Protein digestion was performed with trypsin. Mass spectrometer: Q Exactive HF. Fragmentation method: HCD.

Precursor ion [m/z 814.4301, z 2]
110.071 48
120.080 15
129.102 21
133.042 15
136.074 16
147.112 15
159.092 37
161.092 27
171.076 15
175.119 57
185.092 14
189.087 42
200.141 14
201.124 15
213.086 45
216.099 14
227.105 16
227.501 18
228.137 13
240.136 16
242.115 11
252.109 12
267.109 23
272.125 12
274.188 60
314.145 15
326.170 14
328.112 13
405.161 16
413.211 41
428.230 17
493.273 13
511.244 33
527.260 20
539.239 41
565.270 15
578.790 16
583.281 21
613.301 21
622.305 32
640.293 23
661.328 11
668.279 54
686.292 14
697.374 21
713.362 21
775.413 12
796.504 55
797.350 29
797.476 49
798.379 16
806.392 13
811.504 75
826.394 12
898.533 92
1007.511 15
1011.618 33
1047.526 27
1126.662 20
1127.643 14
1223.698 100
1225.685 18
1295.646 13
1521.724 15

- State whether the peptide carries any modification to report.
  None.

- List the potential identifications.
  TSTDPDISPVLLDVR
Est. probability: 99%

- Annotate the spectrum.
  a2 at 161.092, b2-H2O at 171.076, y1 at 175.119, b2 at 189.087, b3-H2O at 272.125, y2 at 274.188, int. PDI at 326.170, int. DPD at 328.112, b4 at 405.161, y7 at 811.504, y8 at 898.533, y9 at 1011.618, y11 at 1223.698

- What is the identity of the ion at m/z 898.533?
  m/z 898.533 is assigned as y8, that is, the last 8 residues (SPVLLDVR), charge 1+.

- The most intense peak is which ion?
  m/z: 1223.698 | Ion: y11 | Description: the last 11 residues (PDISPVLLDVR), charge 1+